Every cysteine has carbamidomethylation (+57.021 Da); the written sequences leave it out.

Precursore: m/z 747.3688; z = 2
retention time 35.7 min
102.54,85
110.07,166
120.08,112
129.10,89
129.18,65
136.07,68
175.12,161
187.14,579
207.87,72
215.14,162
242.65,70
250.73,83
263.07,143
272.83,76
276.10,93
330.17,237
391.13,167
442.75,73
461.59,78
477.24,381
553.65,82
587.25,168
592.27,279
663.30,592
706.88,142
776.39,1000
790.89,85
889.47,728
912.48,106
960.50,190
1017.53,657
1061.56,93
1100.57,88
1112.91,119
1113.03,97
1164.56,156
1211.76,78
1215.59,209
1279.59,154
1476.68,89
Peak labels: 175.12 (y1 +R), 477.24 (y4 +TSN), 592.27 (y5 +D), 663.30 (y6 +A), 776.39 (y7 +L), 889.47 (y8 +I), 960.50 (y9 +A), 1017.53 (y10 +G), 1164.56 (y11 +M(ox)), 1279.59 (y12 +D), 215.14 (b2 +TL), 330.17 (b3 +D), 1100.57 (y11-CH4SO), 1215.59 (y12-CH4SO), 587.25 (b6-H2O), 187.14 (a2), 263.07 (int. DM(ox)), 276.10 (int. M(ox)GA), 391.13 (int. DM(ox)GA)
First choice: TLDM(ox)GAILADTSNR, probability 99%
Mods: oxidation on M4 | Calculated mass: 1492.7192 Da | Mass error: +2.6 ppm | Intensity explained: 76% | Backbone bonds with an ion: 10 of 13 | Observed mass: 1492.723 Da | Order not fixed by the main ion series: T1-L2, T11-N13

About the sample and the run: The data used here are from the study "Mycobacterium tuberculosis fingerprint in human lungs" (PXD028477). Species listed for the study: Homo sapiens and Mycobacterium tuberculosis H37Rv. Experimental condition: material: exhaled breath condensate; extract: total protein, trypsin digest. Cleaved with trypsin. Mass spectrometer used: Q Exactive HF-X.